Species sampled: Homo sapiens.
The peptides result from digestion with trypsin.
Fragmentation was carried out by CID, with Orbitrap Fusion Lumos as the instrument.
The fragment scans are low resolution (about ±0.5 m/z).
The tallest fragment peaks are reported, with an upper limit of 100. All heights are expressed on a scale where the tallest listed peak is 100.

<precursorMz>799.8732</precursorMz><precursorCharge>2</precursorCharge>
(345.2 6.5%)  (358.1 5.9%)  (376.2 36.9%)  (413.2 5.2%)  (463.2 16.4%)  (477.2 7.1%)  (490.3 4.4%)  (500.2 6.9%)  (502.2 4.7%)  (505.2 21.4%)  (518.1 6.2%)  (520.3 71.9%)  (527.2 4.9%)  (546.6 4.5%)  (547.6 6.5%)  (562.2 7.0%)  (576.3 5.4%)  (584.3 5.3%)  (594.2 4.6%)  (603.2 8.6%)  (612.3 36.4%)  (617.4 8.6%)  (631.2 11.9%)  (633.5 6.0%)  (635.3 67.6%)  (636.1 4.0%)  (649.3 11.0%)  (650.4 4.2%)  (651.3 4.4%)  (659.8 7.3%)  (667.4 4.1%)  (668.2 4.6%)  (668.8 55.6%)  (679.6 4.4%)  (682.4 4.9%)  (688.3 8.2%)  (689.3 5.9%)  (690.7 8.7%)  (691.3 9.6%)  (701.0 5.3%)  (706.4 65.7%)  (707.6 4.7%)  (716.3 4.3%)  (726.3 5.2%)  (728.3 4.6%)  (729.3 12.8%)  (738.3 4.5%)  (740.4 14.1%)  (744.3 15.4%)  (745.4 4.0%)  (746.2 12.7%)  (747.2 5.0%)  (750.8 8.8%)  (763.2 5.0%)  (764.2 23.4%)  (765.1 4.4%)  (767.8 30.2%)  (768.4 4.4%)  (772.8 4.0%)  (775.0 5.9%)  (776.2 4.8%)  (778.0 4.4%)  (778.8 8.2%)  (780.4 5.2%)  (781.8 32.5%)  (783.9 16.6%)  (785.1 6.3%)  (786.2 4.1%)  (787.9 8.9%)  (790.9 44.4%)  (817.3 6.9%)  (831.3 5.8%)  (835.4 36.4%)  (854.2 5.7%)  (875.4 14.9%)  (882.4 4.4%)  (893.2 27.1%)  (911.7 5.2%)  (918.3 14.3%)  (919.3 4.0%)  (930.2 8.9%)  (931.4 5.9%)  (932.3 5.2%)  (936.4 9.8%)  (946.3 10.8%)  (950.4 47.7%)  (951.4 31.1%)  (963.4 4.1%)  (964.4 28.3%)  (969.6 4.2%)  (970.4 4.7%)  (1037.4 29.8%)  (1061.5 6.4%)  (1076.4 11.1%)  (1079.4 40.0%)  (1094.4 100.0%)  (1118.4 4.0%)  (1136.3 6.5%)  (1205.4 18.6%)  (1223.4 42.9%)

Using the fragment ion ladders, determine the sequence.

Since the precursor at m/z 799.8732 has charge 2+, its neutral mass is 1597.732 Da.

y ladder from the C-terminus, baseline water + proton = 19.018:
y1 376.2: +357.2 = K(+229.16)
y2 463.2: +87.0 = S
y3 520.3: +57.1 = G
y4 635.3: +115.0 = D
y5 706.4: +71.1 = A
y6 835.4: +129.0 = E
y7 950.4: +115.0 = D
y8 1037.4: +87.0 = S
y9 1094.4: +57.0 = G
End of the y ladder to MH+: 504.3 = maybe F + K(+229.16), or K(+229.16) + M(+15.99); order not shown

b ions: N-terminus first, starting mass one proton (1.007):
b? 505.2: +504.2 = maybe F + K(+229.16), or K(+229.16) + M(+15.99); order not shown
b? 562.2: +57.0 = G
b? 649.3: +87.1 = S
b? 764.2: +114.9 = D
b? 893.2: +129.0 = E
b? 964.4: +71.2 = A
b? 1079.4: +115.0 = D
b? 1136.3: +56.9 = G
The last b ion falls 444.4 short of MH+ minus water, which corresponds to maybe K(+229.16) + S; order not shown

Partial sequence: (504.2 Da)GSDEADGSK[TMT6plex].

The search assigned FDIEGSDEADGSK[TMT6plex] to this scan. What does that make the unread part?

- FDIE: calculated 504.222, observed 504.2
The whole peptide comes to 1597.731 Da, against 1597.732 measured.

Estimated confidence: 99%
Peaks accounted for: [(376.2, "y1"), (463.2, "y2"), (477.2, "a4"), (502.2, "y3-H2O"), (505.2, "b4"), (520.3, "y3"), (562.2, "b5"), (612.3, "y10^2"), (631.2, "b6-H2O"), (635.3, "y4"), (649.3, "b6"), (650.4, "b6 M+1"), (668.8, "y11^2"), (688.3, "y5-H2O"), (706.4, "y5"), (726.3, "y12^2"), (746.2, "b7-H2O"), (747.2, "b7-H2O M+1"), (764.2, "b7"), (765.1, "b7 M+1"), (790.9, "precursor-H2O^2"), (817.3, "y6-H2O"), (835.4, "y6"), (875.4, "b8-H2O"), (893.2, "b8"), (936.4, "a9"), (946.3, "b9-H2O"), (950.4, "y7"), (951.4, "y7 M+1"), (964.4, "b9"), (1037.4, "y8"), (1076.4, "y9-H2O"), (1079.4, "b10"), (1094.4, "y9"), (1118.4, "b11-H2O"), (1136.3, "b11"), (1205.4, "b12-H2O"), (1223.4, "y10 or b12")]